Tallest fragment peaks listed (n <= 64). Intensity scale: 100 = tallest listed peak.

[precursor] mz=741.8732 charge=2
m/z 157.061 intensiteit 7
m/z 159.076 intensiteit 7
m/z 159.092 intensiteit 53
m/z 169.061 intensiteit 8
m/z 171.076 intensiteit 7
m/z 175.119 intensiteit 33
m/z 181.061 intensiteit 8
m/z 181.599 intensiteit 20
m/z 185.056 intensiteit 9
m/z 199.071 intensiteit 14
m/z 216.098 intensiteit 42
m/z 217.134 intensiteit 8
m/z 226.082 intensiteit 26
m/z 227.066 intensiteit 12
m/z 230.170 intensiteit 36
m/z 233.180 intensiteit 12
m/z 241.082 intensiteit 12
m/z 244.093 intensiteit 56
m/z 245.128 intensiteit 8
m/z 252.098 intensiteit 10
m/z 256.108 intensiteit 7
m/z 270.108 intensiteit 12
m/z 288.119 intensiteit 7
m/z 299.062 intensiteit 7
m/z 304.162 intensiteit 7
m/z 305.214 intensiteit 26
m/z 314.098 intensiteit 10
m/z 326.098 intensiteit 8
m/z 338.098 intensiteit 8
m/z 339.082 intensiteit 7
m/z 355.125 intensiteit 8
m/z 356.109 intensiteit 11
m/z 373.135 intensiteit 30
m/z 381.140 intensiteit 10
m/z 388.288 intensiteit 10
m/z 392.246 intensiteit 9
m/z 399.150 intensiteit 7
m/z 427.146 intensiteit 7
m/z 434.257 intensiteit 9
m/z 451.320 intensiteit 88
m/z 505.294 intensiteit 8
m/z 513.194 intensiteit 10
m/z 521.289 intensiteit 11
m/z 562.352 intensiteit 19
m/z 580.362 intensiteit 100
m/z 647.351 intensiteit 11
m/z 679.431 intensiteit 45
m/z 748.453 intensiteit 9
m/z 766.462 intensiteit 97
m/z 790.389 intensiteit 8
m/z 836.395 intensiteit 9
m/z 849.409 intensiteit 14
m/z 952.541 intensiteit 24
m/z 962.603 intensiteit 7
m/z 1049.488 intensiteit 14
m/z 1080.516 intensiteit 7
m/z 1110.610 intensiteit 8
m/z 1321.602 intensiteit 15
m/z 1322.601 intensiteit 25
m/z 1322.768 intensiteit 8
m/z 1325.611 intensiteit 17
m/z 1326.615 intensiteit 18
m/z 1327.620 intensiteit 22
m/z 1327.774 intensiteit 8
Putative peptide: NEEGTWSVEK[TMTpro]
How sure: 0.99
Chemical formula: C58[13C]7H100N14[15N]2O23; Backbone bonds with an ion: 7 of 9; Organism: Mus musculus; Order not fixed by the main ion series: N1-E2, G4-T5
Labelled peaks: y1 = 451.320 | y2 = 580.362 | y3 = 679.431 | y4 = 766.462 | y5 = 952.541 | y7 = 1110.610 | b2 = 244.093 | b3 = 373.135 | y2-H2O = 562.352 | y4-H2O = 748.453 | b2-H2O = 226.082 | b2-NH3 = 227.066 | b3-H2O = 355.125 | b3-NH3 = 356.109 | b5-H2O = 513.194 | a2 = 216.098 | int(GT) = 159.076 | int(EGT-H2O) = 270.108 | int(EGT) = 288.119 | immonium W = 159.092 | tag ion = 305.214

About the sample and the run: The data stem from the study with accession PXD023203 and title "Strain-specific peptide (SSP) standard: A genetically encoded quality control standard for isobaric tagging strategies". The sample was sourced from Mus musculus. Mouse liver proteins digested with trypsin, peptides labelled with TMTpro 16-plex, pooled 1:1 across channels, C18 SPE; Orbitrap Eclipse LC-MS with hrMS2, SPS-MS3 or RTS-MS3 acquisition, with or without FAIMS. Protease used: trypsin. The mass spectrometer used was Orbitrap Eclipse, with HCD as the fragmentation method.